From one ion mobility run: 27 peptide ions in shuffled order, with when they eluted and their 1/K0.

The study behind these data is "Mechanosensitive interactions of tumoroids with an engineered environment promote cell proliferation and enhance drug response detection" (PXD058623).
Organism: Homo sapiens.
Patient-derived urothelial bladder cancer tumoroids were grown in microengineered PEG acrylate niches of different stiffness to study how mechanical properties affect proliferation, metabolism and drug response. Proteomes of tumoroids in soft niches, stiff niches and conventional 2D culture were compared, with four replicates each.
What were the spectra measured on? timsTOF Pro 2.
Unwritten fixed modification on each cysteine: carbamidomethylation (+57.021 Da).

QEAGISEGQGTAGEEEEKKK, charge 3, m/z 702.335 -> 1/K0 0.872, RT 6.9 min
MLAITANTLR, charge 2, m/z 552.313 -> 1/K0 0.858, RT 26.3 min
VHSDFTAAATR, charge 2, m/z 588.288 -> 1/K0 0.900, RT 9.9 min
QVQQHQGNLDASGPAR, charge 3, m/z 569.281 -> 1/K0 0.758, RT 7.6 min
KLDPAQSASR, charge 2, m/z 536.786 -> 1/K0 0.821, RT 6.4 min
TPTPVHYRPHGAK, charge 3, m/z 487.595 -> 1/K0 0.779, RT 6.9 min
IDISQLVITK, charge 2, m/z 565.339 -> 1/K0 0.871, RT 34.2 min
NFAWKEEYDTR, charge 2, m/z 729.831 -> 1/K0 0.980, RT 19.1 min
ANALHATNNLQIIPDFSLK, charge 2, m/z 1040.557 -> 1/K0 1.186, RT 35.3 min
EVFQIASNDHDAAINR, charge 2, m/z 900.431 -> 1/K0 1.090, RT 20.1 min
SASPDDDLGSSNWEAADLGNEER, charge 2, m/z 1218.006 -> 1/K0 1.211, RT 27.8 min
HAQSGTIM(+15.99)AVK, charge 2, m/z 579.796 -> 1/K0 0.888, RT 6.9 min
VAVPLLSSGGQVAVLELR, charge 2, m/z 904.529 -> 1/K0 1.115, RT 40.7 min
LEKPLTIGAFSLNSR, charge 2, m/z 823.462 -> 1/K0 1.138, RT 28.8 min
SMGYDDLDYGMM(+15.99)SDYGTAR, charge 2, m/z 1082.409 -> 1/K0 1.165, RT 29.0 min
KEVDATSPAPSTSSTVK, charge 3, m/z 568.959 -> 1/K0 0.819, RT 8.5 min
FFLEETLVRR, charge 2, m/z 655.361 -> 1/K0 0.962, RT 31.1 min
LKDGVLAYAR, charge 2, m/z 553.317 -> 1/K0 0.879, RT 17.2 min
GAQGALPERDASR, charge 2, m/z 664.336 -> 1/K0 0.956, RT 7.8 min
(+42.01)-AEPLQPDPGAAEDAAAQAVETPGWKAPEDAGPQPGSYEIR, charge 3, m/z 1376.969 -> 1/K0 1.188, RT 36.2 min
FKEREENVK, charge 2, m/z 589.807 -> 1/K0 0.874, RT 5.4 min
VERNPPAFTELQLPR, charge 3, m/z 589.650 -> 1/K0 0.811, RT 29.8 min
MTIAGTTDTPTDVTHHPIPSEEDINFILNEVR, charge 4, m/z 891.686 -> 1/K0 1.104, RT 39.0 min
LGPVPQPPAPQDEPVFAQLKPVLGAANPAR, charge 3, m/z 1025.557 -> 1/K0 1.075, RT 37.9 min
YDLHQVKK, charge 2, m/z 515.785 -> 1/K0 0.821, RT 7.8 min
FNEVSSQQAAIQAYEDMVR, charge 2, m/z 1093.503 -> 1/K0 1.189, RT 36.3 min
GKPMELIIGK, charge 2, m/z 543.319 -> 1/K0 0.845, RT 21.1 min